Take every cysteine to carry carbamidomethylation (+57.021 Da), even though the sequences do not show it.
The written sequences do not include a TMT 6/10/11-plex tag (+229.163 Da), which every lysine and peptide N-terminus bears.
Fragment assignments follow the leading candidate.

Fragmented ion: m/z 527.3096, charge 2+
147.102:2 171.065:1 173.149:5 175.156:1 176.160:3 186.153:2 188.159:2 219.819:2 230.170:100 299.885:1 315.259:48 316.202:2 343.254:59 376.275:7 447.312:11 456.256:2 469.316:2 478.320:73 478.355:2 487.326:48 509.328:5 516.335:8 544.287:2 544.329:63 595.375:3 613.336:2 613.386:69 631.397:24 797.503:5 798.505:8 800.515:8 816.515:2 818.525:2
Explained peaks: no ion series assigned
Possible peptides: no peptide assigned

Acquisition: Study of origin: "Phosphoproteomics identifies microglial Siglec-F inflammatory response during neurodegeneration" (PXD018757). The sample material stems from Mus musculus. Sample details: method: TMT labelled, phosphopeptide enrichment, LC-MS/MS. Digestion enzyme: trypsin. The method of fragmentation was HCD.